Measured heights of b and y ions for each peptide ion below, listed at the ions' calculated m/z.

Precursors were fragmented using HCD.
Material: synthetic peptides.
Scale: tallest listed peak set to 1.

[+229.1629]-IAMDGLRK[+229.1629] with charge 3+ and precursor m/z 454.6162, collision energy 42
```
1. m_z 266.692; height 0.02; assignment y2++
2. m_z 343.254; height 0.36; assignment b1
3. m_z 351.745; height 1.00; assignment y4++
4. m_z 376.276; height 0.55; assignment y1
5. m_z 409.258; height 0.02; assignment y5++
6. m_z 414.291; height 0.54; assignment b2
7. m_z 474.779; height 0.02; assignment y6++
8. m_z 493.786; height 0.02; assignment b7++
9. m_z 510.297; height 0.10; assignment y7++
10. m_z 660.359; height 0.36; assignment b4
11. m_z 702.482; height 0.03; assignment y4
12. m_z 717.380; height 0.19; assignment b5
13. m_z 830.464; height 0.04; assignment b6
14. m_z 1019.587; height 0.03; assignment y7
```

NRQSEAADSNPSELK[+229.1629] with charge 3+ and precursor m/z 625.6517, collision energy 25
```
1. m_z 343.664; height 0.03; assignment b6++
2. m_z 376.276; height 0.51; assignment y1
3. m_z 379.183; height 0.05; assignment b7++
4. m_z 401.747; height 1.00; assignment y5++
5. m_z 436.696; height 0.13; assignment b8++
6. m_z 458.769; height 0.08; assignment y6++
7. m_z 480.212; height 0.07; assignment b9++
8. m_z 486.242; height 0.04; assignment b4
9. m_z 489.360; height 0.47; assignment y2
10. m_z 537.234; height 0.11; assignment b10++
11. m_z 615.284; height 0.14; assignment b5
12. m_z 618.402; height 0.29; assignment y3
13. m_z 629.276; height 0.04; assignment b12++
14. m_z 686.322; height 0.13; assignment b6
15. m_z 693.798; height 0.05; assignment b13++
16. m_z 705.434; height 0.25; assignment y4
17. m_z 757.359; height 0.13; assignment b7
18. m_z 802.487; height 0.57; assignment y5
19. m_z 872.386; height 0.19; assignment b8
20. m_z 880.952; height 0.06; assignment y14++
21. m_z 959.418; height 0.18; assignment b9
22. m_z 1073.461; height 0.71; assignment b10
```

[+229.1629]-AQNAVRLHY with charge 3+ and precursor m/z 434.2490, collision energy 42
```
1. m_z 182.081; height 0.50; assignment y1
2. m_z 301.207; height 0.95; assignment b1
3. m_z 319.140; height 0.37; assignment y2
4. m_z 429.266; height 0.95; assignment b2
5. m_z 435.261; height 1.00; assignment b6++
6. m_z 543.309; height 0.95; assignment b3
7. m_z 588.325; height 0.13; assignment y4
8. m_z 614.346; height 0.72; assignment b4
9. m_z 687.394; height 0.16; assignment y5
10. m_z 713.414; height 0.53; assignment b5
```

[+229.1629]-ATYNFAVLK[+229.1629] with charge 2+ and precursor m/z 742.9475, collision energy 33
```
1. m_z 301.207; height 0.64; assignment b1
2. m_z 376.276; height 1.00; assignment y1
3. m_z 402.255; height 0.54; assignment b2
4. m_z 489.360; height 0.81; assignment y2
5. m_z 565.318; height 0.32; assignment b3
6. m_z 588.428; height 0.48; assignment y3
7. m_z 659.465; height 0.54; assignment y4
8. m_z 679.361; height 0.50; assignment b4
9. m_z 806.534; height 0.32; assignment y5
10. m_z 826.430; height 0.40; assignment b5
11. m_z 897.467; height 0.62; assignment b6
12. m_z 920.577; height 0.32; assignment y6
13. m_z 996.535; height 0.63; assignment b7
14. m_z 1083.640; height 0.31; assignment y7
15. m_z 1109.619; height 0.35; assignment b8
16. m_z 1184.688; height 0.33; assignment y8
```

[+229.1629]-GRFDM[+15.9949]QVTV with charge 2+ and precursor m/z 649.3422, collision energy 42
```
1. m_z 118.086; height 0.04; assignment y1
2. m_z 219.134; height 0.22; assignment y2
3. m_z 287.192; height 0.02; assignment b1
4. m_z 353.198; height 1.00; assignment b4++
5. m_z 426.715; height 0.06; assignment b5++
6. m_z 443.293; height 0.04; assignment b2
7. m_z 446.261; height 0.02; assignment y4
8. m_z 490.745; height 0.08; assignment b6++
9. m_z 540.279; height 0.03; assignment b7++
10. m_z 590.361; height 0.02; assignment b3
11. m_z 590.803; height 0.01; assignment b8++
12. m_z 705.388; height 0.11; assignment b4
13. m_z 852.424; height 0.01; assignment b5
14. m_z 980.482; height 0.02; assignment b6
15. m_z 1079.551; height 0.05; assignment b7
```

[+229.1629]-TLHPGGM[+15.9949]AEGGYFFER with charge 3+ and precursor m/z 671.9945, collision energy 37
```
1. m_z 175.119; height 0.27; assignment y1
2. m_z 291.184; height 0.16; assignment b3++
3. m_z 304.162; height 0.04; assignment y2
4. m_z 331.218; height 0.32; assignment b1
5. m_z 339.710; height 0.03; assignment b4++
6. m_z 368.221; height 0.14; assignment b5++
7. m_z 396.732; height 0.34; assignment b6++
8. m_z 444.302; height 0.92; assignment b2
9. m_z 451.230; height 0.08; assignment y3
10. m_z 470.250; height 0.19; assignment b7++
11. m_z 505.768; height 0.04; assignment b8++
12. m_z 570.289; height 0.04; assignment b9++
13. m_z 581.361; height 1.00; assignment b3
14. m_z 598.298; height 0.11; assignment y4
15. m_z 598.800; height 0.02; assignment b10++
16. m_z 627.311; height 0.05; assignment b11++
17. m_z 708.843; height 0.04; assignment b12++
18. m_z 717.311; height 0.10; assignment y13++
19. m_z 735.435; height 0.02; assignment b5
20. m_z 761.362; height 0.06; assignment y5
21. m_z 792.457; height 0.02; assignment b6
22. m_z 818.383; height 0.11; assignment y6
23. m_z 875.405; height 0.57; assignment y7
24. m_z 1004.447; height 0.32; assignment y8
25. m_z 1075.484; height 0.29; assignment y9
26. m_z 1279.541; height 0.02; assignment y11
27. m_z 1336.563; height 0.04; assignment y12
28. m_z 1433.615; height 0.01; assignment y13
```

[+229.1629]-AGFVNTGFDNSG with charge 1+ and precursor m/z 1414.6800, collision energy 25
```
1. m_z 301.207; height 0.09; assignment b1
2. m_z 358.229; height 0.08; assignment b2
3. m_z 505.297; height 0.34; assignment b3
4. m_z 596.231; height 0.02; assignment y6
5. m_z 604.366; height 0.61; assignment b4
6. m_z 697.279; height 0.04; assignment y7
7. m_z 718.409; height 0.50; assignment b5
8. m_z 811.322; height 0.07; assignment y8
9. m_z 819.456; height 0.48; assignment b6
10. m_z 876.478; height 0.26; assignment b7
11. m_z 910.390; height 0.03; assignment y9
12. m_z 1023.546; height 0.37; assignment b8
13. m_z 1057.458; height 0.02; assignment y10
14. m_z 1114.480; height 0.09; assignment y11
15. m_z 1138.573; height 1.00; assignment b9
16. m_z 1252.616; height 0.30; assignment b10
17. m_z 1339.648; height 0.23; assignment b11
```

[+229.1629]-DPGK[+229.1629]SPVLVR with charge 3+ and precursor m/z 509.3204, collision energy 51
```
1. m_z 175.119; height 0.86; assignment y1
2. m_z 274.187; height 0.08; assignment y2
3. m_z 345.197; height 1.00; assignment b1
4. m_z 387.271; height 0.07; assignment y3
5. m_z 428.768; height 0.31; assignment b4++
6. m_z 442.250; height 0.13; assignment b2
7. m_z 472.284; height 0.39; assignment b5++
8. m_z 486.340; height 0.03; assignment y4
9. m_z 499.271; height 0.09; assignment b3
10. m_z 520.811; height 0.04; assignment b6++
11. m_z 542.856; height 0.01; assignment y8++
12. m_z 570.345; height 0.05; assignment b7++
13. m_z 583.393; height 0.18; assignment y5
14. m_z 591.382; height 0.07; assignment y9++
15. m_z 670.425; height 0.14; assignment y6
```

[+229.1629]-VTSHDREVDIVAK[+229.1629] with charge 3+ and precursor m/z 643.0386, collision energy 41
```
1. m_z 327.692; height 0.08; assignment b4++
2. m_z 329.239; height 0.30; assignment b1
3. m_z 330.236; height 0.04; assignment y4++
4. m_z 376.276; height 0.57; assignment y1
5. m_z 385.206; height 0.18; assignment b5++
6. m_z 430.286; height 0.16; assignment b2
7. m_z 447.313; height 0.67; assignment y2
8. m_z 463.256; height 0.15; assignment b6++
9. m_z 517.318; height 0.23; assignment b3
10. m_z 527.778; height 0.09; assignment b7++
11. m_z 546.381; height 0.40; assignment y3
12. m_z 577.312; height 0.06; assignment b8++
13. m_z 579.856; height 0.32; assignment y8++
14. m_z 634.825; height 1.00; assignment b9++
15. m_z 654.377; height 0.11; assignment b4
16. m_z 659.465; height 0.44; assignment y4
17. m_z 691.367; height 0.14; assignment b10++
18. m_z 705.899; height 0.03; assignment y10++
19. m_z 740.901; height 0.10; assignment b11++
20. m_z 749.415; height 0.04; assignment y11++
21. m_z 769.404; height 0.28; assignment b5
22. m_z 774.492; height 0.21; assignment y5
23. m_z 776.420; height 0.04; assignment b12++
24. m_z 799.939; height 0.12; assignment y12++
25. m_z 873.561; height 0.10; assignment y6
26. m_z 1002.603; height 0.13; assignment y7
27. m_z 1268.643; height 0.14; assignment b9
28. m_z 1480.796; height 0.03; assignment b11
```

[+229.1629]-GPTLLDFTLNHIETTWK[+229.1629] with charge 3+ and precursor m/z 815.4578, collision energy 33
```
1. m_z 287.192; height 0.07; assignment b1
2. m_z 376.276; height 0.32; assignment y1
3. m_z 485.292; height 0.06; assignment b3
4. m_z 562.355; height 0.33; assignment y2
5. m_z 572.322; height 0.19; assignment y7++
6. m_z 598.376; height 0.18; assignment b4
7. m_z 629.343; height 0.08; assignment y8++
8. m_z 663.403; height 0.29; assignment y3
9. m_z 685.885; height 0.02; assignment y9++
10. m_z 719.898; height 0.55; assignment b11++
11. m_z 736.409; height 0.02; assignment y10++
12. m_z 764.450; height 0.49; assignment y4
13. m_z 776.440; height 0.20; assignment b12++
14. m_z 809.943; height 0.08; assignment y11++
15. m_z 826.487; height 0.59; assignment b6
16. m_z 840.962; height 0.20; assignment b13++
17. m_z 867.457; height 0.03; assignment y12++
18. m_z 891.485; height 0.04; assignment b14++
19. m_z 893.493; height 1.00; assignment y5
20. m_z 923.999; height 0.06; assignment y13++
21. m_z 942.009; height 0.02; assignment b15++
22. m_z 973.556; height 0.15; assignment b7
23. m_z 1006.577; height 0.46; assignment y6
24. m_z 1074.603; height 0.17; assignment b8
25. m_z 1079.591; height 0.02; assignment y16++
26. m_z 1143.636; height 0.12; assignment y7
27. m_z 1187.687; height 0.13; assignment b9
28. m_z 1257.679; height 0.08; assignment y8
29. m_z 1301.730; height 0.42; assignment b10
30. m_z 1370.763; height 0.02; assignment y9
```